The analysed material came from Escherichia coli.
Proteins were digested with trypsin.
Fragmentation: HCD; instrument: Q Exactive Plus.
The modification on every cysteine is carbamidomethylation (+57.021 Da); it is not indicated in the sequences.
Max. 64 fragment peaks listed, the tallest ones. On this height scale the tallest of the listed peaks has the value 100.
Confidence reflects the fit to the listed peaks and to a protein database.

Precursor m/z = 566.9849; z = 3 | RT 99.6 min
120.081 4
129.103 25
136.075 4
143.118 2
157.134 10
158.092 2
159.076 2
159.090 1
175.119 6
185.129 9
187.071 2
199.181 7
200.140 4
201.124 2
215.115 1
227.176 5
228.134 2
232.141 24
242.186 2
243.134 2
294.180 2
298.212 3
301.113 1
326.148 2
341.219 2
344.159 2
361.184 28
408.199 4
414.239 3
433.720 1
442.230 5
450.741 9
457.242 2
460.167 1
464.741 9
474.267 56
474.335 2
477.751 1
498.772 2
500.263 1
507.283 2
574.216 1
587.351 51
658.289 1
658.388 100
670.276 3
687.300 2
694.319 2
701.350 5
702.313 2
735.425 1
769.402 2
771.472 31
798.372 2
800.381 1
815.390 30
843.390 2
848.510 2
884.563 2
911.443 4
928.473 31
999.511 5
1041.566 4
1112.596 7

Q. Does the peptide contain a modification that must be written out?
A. Yes, this peptide has deamidation on N4.

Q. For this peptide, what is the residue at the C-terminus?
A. Residue: arginine (R).

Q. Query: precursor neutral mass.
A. Multiplying (m/z − 1.00728) by 3 gives a neutral mass of 1697.933 Da.

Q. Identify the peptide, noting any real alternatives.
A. LKGN(+0.98)TGENLLALLEGR
Chance of being right: 95%
Other contenders: none

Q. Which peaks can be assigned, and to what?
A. {"157.13": "int LA-CO", "158.09": "y1-NH3", "159.08": "int TG", "175.12": "y1", "185.13": "int LA", "187.07": "int GE", "199.18": "int LL-CO", "200.14": "int NL-CO", "215.12": "y2-NH3", "227.18": "int LL", "228.13": "int NL", "232.14": "y2", "242.19": "b2", "243.13": "int LE", "294.18": "y5^2+", "298.21": "int LLA", "301.11": "int GEN", "341.22": "int NLL", "344.16": "y3-NH3", "361.18": "y3", "408.20": "b8^2+", "414.24": "b4", "457.24": "y4-NH3", "464.74": "b9^2+", "474.27": "y4", "587.35": "y5", "658.39": "y6", "701.35": "b7", "771.47": "y7", "798.37": "b8-NH3", "815.39": "b8", "884.56": "y8", "911.44": "b9-NH3", "928.47": "b9", "1041.57": "b10", "1112.60": "b11"}

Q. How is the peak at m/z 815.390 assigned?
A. Assignment for m/z 815.390: b8, i.e. the first 8 residues (LKGNTGEN), charge 1+.

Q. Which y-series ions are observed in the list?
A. y1, y2, y3, y4, y5, y6, y7 and y8.

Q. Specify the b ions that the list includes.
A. b2, b4, b7, b8, b9, b10 and b11.

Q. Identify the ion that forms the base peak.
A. Ion: y6. m/z: 658.388. Corresponds to the last 6 residues (ALLEGR), charge 1+.